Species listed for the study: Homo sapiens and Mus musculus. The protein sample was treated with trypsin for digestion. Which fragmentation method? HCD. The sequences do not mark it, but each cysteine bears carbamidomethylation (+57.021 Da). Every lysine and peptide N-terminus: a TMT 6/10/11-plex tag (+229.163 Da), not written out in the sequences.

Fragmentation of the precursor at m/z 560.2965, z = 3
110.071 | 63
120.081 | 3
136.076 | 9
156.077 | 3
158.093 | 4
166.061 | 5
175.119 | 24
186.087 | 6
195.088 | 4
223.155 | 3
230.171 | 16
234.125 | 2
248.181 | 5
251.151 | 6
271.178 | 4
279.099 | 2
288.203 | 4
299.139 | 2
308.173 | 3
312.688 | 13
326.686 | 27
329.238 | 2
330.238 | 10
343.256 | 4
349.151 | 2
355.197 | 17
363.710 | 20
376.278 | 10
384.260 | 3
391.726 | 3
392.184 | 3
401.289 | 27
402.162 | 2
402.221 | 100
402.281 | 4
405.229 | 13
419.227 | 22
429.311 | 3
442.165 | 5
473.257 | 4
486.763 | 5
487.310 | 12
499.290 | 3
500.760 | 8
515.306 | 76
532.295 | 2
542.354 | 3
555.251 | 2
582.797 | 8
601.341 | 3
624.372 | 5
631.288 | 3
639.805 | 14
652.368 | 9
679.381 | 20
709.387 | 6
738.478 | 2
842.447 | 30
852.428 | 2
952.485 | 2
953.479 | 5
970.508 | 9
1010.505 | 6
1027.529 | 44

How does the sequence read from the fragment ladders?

Given a precursor m/z of 560.2965 and a charge of 3+, the neutral mass equals 1677.868 Da.

From a start of water plus a proton (19.018), the y ions read from the C-terminal end:
y1 175.119: +156.101 = R
y2 288.203: +113.084 = L/I
y3 401.289: +113.086 = L/I
y5 679.381: +278.092 = possibly D + Y, or F + M, or M + M(+15.99)
y6 842.447: +163.066 = Y
y7 970.508: +128.061 = Q
y8 1027.529: +57.021 = G
Interval from the last y ion to the full peptide (MH+): 651.35 = a stretch of undetermined residues

b ladder, read from the N-terminal end, beginning with a proton (1.007):
b2 402.221: +401.214 = possibly D + G, after taking off the terminal +229.16
b3 515.306: +113.085 = L/I
b4 652.368: +137.062 = H
b5 709.387: +57.019 = G

What the steps support is [401.214]LHGQY[278.092]LLR; they leave the rest open. I and L are not distinguished.

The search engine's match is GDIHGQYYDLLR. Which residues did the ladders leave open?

- [TMT6plex]-GD: calculated 401.211, observed 401.214
- YD: calculated 278.090, observed 278.092
Calculated mass 1677.868 Da; observed 1677.868 Da.

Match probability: 0.99
Peaks accounted for:
- imm. H, 110.071
- imm. Y, 136.076
- y1-17, 158.093
- y1, 175.119
- internal-GQ, 186.087
- internal-HG, 195.088
- internal-IH-28, 223.155
- cleaved tag, 230.171
- internal-IH, 251.151
- y2-17, 271.178
- internal-YD, 279.099
- y2, 288.203
- internal-IHG, 308.173
- b4(2+), 326.686
- internal-GQY, 349.151
- b5(2+), 355.197
- y3-17, 384.260
- internal-YDL, 392.184
- y3, 401.289
- b2, 402.221
- b6(2+), 419.227
- internal-YYD, 442.165
- a3, 487.310
- y4-17, 499.290
- b7(2+), 500.760
- b3, 515.306
- internal-YYDL, 555.251
- y9(2+), 582.797
- a4, 624.372
- b9-17(2+), 631.288
- b9(2+), 639.805
- b4, 652.368
- y5, 679.381
- b5, 709.387
- y6, 842.447
- y7-17, 953.479
- y7, 970.508
- y8-17, 1010.505
- y8, 1027.529